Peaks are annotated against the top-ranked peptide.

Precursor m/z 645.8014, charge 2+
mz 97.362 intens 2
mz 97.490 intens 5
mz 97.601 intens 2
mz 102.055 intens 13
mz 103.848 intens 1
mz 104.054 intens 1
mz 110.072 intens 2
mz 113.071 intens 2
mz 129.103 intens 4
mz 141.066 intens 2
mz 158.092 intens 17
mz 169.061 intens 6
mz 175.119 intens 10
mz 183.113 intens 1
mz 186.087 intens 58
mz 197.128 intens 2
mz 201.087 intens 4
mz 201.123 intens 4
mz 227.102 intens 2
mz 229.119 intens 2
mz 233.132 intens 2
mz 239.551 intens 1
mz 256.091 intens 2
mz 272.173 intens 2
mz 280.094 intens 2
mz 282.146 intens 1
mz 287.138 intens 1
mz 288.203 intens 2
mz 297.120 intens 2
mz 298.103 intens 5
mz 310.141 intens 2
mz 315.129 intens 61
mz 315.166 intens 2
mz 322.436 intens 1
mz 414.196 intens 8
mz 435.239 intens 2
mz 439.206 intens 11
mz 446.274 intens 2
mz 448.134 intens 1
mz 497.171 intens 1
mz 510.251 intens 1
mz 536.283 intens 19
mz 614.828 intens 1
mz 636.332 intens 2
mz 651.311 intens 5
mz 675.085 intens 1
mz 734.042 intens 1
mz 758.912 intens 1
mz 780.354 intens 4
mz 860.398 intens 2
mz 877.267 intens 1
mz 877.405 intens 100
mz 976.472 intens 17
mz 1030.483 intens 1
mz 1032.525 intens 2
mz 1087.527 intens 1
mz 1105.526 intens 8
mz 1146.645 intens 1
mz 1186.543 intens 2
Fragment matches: 175.119 [y1 +R], 435.239 [y3 +PY], 536.283 [y4 +T], 651.311 [y5 +D], 780.354 [y6 +E], 877.405 [y7 +P], 439.206 [y7++], 976.472 [y8 +V], 1105.526 [y9 +E], 186.087 [b2 +NA], 315.129 [b3 +E], 414.196 [b4 +V], 169.061 [b2-NH3], 297.120 [b3-H2O], 298.103 [b3-NH3], 158.092 [a2], 287.138 [a3], 197.128 [int. VP], 201.087 [int. AE], 201.123 [int. EV-CO], 227.102 [int. PE], 229.119 [int. EV], 102.055 [immonium E]
Match: NAEVPEDTPYR (prob. 0.99)
PTMs: none; Formula: C55H83N15O21; Precursor error: -0.4 ppm; Cleavages seen: 8 of 10; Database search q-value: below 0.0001; Protein match: Extracellular solute-binding protein, family 1 (Pden_4943, A1BBV9); Location: 293-303; Taxon: Paracoccus denitrificans; Order taken from the database: N1-A2, P9-Y10

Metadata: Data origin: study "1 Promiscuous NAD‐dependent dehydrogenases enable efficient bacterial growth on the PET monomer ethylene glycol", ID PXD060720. The biological material was derived from Paracoccus denitrificans SD1. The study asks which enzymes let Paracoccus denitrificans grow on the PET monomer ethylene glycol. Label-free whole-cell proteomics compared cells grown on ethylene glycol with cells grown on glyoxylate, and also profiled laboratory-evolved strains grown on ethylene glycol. Sample details: material: cells. Peptides were produced with trypsin as the protease. MS/MS on Orbitrap Exploris 480, fragmentation by HCD.